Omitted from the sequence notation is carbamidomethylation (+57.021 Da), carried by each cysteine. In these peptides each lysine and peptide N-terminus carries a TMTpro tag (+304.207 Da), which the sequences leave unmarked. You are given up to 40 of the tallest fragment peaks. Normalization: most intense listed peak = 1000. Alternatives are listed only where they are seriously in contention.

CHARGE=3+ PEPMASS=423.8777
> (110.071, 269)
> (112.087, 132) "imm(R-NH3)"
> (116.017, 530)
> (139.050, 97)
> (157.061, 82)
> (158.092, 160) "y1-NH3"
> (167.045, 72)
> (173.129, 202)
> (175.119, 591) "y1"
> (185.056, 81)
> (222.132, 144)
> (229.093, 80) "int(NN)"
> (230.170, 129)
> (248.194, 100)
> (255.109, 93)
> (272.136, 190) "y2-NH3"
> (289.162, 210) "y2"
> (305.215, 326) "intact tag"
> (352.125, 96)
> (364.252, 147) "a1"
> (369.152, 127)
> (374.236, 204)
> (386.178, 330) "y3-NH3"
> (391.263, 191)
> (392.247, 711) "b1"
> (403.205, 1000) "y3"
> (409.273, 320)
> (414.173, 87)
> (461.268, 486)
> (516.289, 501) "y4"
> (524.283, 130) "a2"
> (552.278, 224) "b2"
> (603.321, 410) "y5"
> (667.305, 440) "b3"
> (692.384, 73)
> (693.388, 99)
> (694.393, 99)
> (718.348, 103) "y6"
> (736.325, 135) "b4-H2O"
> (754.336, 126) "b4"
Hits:
1. SCDSLNNR: 0.99
Calculated monoisotopic mass: 1268.6104 Da | Error: +0.7 ppm | Explained intensity: 62% | Bonds covered: 7 of 7 | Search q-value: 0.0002 | Protein: Thrombospondin-1 (THBS1, P07996) | Protein positions: 405-412 | Organism: Homo sapiens | Residues the ladder does not order: none

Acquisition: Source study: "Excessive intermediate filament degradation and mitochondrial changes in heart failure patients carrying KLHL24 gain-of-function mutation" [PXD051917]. The specimen is from Homo sapiens. The proteins underwent trypsin digestion. Which instrument and fragmentation? Orbitrap Exploris 480 and HCD.